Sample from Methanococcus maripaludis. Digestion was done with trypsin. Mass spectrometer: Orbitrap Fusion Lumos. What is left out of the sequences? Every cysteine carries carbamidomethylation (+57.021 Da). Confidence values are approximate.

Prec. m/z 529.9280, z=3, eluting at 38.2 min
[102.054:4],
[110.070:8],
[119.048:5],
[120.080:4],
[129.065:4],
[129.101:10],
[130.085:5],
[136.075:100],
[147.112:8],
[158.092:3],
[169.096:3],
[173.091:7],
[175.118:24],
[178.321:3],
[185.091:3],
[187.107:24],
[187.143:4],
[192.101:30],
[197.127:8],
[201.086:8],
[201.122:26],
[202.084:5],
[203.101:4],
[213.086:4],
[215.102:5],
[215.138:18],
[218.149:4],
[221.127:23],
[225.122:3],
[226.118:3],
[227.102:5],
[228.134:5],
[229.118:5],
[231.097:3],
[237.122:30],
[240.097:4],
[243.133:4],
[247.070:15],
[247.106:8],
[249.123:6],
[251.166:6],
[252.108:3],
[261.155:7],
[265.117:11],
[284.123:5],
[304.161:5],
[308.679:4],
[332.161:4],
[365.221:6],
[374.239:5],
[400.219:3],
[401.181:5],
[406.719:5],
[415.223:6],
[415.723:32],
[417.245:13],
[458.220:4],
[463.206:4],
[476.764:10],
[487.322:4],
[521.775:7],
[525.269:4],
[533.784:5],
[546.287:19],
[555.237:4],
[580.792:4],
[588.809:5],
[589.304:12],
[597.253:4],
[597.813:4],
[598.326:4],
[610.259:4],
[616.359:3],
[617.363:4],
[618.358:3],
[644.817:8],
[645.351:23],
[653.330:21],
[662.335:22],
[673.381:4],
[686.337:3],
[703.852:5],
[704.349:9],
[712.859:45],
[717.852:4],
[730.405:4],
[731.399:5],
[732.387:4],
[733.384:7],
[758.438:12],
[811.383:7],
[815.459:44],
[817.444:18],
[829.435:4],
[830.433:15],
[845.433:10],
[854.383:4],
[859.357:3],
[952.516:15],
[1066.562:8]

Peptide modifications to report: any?
None to report.

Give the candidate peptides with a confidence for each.
YTEQNHGLVEIER
ID confidence: 99%
Also possible: nothing close

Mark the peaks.
136.075 Imm-Y
712.859 y12++
815.459 y7
237.122 a2
201.122 internal VE-CO
175.118 y1
645.351 y5
662.335 y11++
653.330 y11-H2O++
546.287 y4
215.138 internal EI-CO
952.516 y8
417.245 y3
589.304 y10-NH3++
758.438 y6
265.117 b2
476.764 y8++
704.349 y12-NH3++
1066.562 y9
110.070 Imm-H
247.106 b2-H2O
533.784 y9++
229.118 internal VE
588.809 y10-H2O++
703.852 y12-H2O++
304.161 y2
213.086 internal TE-H2O
243.133 internal EI
597.813 y10++
463.206 b8-H2O++
525.269 y9-NH3++
102.054 Imm-E
203.101 internal TE-CO
231.097 internal TE
252.108 internal NH
158.092 y1-NH3
225.122 internal EI-H2O
400.219 y3-NH3

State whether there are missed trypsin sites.
No missed sites.